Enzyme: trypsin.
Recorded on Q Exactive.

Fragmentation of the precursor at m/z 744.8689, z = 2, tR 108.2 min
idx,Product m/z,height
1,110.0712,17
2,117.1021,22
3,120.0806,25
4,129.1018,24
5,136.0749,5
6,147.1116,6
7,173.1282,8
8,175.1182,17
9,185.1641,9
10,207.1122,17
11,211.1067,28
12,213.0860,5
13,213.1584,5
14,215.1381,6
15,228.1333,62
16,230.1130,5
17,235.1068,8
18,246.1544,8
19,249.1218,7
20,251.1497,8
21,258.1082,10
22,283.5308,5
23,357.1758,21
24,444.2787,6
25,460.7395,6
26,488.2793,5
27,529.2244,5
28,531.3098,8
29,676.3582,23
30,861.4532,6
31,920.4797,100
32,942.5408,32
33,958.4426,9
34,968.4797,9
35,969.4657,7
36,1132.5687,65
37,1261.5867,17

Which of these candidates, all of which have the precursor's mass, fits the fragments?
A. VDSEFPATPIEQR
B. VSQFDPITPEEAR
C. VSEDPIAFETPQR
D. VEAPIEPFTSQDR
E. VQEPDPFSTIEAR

Option E. The matched b and y ions number 1 for A, 2 for B, 1 for C, 1 for D and 8 for E.

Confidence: near certain, 99%
Peak annotations: 120.0806 imm F, 175.1182 y1, 207.1122 int. FS-CO, 211.1067 b2-NH3, 213.0860 int. PD, 215.1381 int. TI, 228.1333 b2, 230.1130 int. QE-CO, 235.1068 int. FS, 246.1544 y2, 258.1082 int. QE, 357.1758 b3, 460.7395 y8++, 488.2793 y4, 676.3582 y6, 920.4797 y8